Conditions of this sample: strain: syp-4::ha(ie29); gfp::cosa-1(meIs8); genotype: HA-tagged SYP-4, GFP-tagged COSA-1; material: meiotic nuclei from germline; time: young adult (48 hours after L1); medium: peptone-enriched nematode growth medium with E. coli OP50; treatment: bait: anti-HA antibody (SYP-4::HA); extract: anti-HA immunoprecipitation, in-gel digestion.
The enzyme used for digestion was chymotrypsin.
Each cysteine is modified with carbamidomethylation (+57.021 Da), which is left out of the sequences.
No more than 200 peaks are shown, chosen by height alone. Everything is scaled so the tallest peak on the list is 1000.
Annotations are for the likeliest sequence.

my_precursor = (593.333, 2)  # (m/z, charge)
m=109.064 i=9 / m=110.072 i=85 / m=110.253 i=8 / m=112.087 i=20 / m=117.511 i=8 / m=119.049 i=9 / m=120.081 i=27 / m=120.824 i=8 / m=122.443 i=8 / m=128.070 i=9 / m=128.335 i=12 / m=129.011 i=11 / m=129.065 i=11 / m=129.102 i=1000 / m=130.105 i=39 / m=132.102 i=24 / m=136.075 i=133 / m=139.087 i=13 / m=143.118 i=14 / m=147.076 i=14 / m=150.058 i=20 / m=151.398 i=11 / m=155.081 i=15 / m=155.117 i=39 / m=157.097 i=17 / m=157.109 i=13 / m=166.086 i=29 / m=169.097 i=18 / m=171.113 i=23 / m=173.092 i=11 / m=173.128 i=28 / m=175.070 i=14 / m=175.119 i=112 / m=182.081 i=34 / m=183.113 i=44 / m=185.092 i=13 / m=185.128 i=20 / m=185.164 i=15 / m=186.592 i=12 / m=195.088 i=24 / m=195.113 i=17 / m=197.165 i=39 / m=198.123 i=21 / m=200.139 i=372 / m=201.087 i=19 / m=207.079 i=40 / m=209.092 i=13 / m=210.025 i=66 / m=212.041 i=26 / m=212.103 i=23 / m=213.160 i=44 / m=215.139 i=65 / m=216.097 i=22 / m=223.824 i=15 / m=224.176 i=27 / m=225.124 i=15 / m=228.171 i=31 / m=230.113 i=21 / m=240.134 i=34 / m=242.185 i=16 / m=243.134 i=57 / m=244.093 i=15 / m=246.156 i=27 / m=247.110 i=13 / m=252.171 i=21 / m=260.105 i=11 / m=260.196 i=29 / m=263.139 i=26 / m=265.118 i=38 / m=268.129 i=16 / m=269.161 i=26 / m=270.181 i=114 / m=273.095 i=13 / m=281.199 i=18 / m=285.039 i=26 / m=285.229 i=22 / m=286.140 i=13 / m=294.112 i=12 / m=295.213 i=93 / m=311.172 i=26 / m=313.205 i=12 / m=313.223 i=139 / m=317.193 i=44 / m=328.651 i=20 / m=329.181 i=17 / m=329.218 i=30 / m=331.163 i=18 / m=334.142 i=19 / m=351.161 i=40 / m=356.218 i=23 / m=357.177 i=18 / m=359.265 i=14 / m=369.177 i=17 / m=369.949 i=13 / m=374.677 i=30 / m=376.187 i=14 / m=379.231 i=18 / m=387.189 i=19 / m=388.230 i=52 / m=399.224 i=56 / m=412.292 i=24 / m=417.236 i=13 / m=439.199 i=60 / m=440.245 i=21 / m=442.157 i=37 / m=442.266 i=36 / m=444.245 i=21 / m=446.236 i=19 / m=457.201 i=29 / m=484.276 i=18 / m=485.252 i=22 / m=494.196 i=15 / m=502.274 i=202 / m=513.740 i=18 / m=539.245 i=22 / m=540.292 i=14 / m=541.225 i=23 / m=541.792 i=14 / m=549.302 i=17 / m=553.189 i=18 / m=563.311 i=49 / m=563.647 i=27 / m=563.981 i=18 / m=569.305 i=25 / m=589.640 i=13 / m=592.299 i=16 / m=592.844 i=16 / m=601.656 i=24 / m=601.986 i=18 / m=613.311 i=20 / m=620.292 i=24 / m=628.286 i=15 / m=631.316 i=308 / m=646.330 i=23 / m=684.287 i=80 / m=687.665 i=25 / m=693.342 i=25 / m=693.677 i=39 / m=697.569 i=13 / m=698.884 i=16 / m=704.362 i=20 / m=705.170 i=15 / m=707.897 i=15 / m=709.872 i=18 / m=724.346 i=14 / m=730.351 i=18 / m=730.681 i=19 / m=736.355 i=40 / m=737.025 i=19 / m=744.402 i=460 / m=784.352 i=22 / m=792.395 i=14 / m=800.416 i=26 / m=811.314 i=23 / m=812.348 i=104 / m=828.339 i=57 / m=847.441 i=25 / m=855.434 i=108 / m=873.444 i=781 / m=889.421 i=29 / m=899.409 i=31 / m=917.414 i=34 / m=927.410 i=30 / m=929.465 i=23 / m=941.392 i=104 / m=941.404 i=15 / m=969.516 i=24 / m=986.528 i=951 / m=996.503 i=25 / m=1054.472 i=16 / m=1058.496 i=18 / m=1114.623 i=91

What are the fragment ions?
175.12 -> y1, 246.16 -> y2, 317.19 -> y3, 388.23 -> y4, 502.27 -> y5, 631.32 -> y6, 744.40 -> y7, 873.44 -> y8, 986.53 -> y9, 1114.62 -> y10, 200.14 -> b2, 313.22 -> b3, 442.27 -> b4, 157.11 -> y1-H2O, 485.25 -> y5-NH3, 613.31 -> y6-H2O, 855.43 -> y8-H2O, 549.30 -> y10-NH3++, 183.11 -> b2-NH3, 295.21 -> b3-H2O, 285.23 -> a3, 215.14 -> internal IE-CO, 216.10 -> internal EN-CO, 225.12 -> internal IE-H2O, 242.19 -> internal KI, 243.13 -> internal IE, 244.09 -> internal EN, 356.22 -> internal IEL, 357.18 -> internal LEN, 112.09 -> immonium R-NH3

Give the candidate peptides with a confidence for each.
1. AKIELENAAAR: near certain

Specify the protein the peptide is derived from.
ABC transporter domain-containing protein (abcf-2, G5EFG4), residues 57 to 67.

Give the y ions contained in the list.
y1, y2, y3, y4, y5, y6, y7, y8, y9 and y10.